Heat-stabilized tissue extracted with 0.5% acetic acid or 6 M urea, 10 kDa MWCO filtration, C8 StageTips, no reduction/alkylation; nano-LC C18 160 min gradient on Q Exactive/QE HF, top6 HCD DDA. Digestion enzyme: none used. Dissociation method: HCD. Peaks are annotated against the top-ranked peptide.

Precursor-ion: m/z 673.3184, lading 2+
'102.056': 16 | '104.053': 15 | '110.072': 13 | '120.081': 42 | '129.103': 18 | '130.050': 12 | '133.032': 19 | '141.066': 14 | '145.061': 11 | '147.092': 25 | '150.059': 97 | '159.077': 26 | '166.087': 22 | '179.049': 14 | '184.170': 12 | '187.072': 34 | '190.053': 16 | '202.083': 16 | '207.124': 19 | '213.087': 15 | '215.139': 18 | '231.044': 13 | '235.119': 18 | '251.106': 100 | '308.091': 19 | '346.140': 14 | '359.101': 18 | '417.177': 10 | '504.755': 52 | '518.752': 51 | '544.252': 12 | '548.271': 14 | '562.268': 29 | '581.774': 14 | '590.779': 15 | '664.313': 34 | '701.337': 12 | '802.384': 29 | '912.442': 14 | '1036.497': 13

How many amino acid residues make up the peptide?
Length: 12 residues.

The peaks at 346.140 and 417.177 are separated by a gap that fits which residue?
The distance between the peaks is 71.037, which fits the residue mass of alanine (A), 71.037.

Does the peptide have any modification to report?
Yes. On the peptide: cyclisation to pyroglutamate on the N-terminus.

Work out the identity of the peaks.
  166.087 y1 +F
  544.252 y5
  346.140 b3 +(-17.03)-QSF
  417.177 b4 +A
  701.337 b6 +QR
  802.384 b7 +T
  1036.497 b9 +PH
  518.752 b9^2
  562.268 b10^2 +S
  590.779 b11^2 +G
  581.774 b11-H2O^2
  664.313 parent-H2O^2
  110.072 imm(H)
  120.081 imm(F)

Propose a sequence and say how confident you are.
(-17.03)-QSFAQRTPHSGF
Estimated probability: 99%